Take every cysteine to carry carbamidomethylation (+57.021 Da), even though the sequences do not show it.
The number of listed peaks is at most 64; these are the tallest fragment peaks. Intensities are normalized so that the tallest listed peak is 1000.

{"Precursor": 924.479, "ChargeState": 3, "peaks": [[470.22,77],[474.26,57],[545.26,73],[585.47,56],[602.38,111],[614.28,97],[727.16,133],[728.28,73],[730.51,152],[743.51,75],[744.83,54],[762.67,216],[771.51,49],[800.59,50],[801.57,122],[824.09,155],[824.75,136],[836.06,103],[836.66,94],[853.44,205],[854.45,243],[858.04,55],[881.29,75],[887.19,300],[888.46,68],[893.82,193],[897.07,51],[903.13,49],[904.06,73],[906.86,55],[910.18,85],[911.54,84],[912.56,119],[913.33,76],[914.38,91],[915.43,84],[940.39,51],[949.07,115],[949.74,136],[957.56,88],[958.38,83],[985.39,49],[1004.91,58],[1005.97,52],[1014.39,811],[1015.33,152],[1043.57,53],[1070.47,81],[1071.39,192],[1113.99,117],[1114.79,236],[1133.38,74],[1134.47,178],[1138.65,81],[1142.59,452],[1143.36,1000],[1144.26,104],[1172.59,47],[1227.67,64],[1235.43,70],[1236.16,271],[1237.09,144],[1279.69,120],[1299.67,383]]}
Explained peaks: y17^2 = 1014.39; y20^2 = 1142.59; y23^3 = 887.19; y22^3 = 853.44; y15^2 = 893.82; y6 = 730.51; y7 = 801.57; y19^2 = 1113.99; y5 = 602.38; y14^2 = 836.06; b6-H2O = 614.28; y8 = 914.38; y16^2 = 957.56; y18^2 = 1070.47; b4-H2O = 470.22; b5 = 545.26; y4 = 474.26; y9 = 1043.57; b14^2 = 800.59; y13^2 = 771.51; y10 = 1172.59
Top hit: [Acetyl]-ATSWGSILQDEKQLEELAKQAIDR 99%
Mods: acetylation on the N-terminus
Intensity explained: 37%
Cleavages seen: 17 of 23
Precursor neutral mass: 2770.415 Da
Order not fixed by the main ion series: S3-W4, K12-L14, A21-R24

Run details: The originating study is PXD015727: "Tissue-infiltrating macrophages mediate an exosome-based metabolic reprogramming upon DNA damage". The biological source of the sample is Mus musculus. Experimental condition: run type: fraction series; material: bone marrow-derived macrophage conditioned medium; medium: serum-free medium; time: 24 hours culture; extract: SDS-PAGE gel slices, in-gel trypsin digest. Protease for the digest: trypsin. The instrument in this experiment was LTQ Orbitrap. MS2 resolution: low (0.5 m/z tolerance).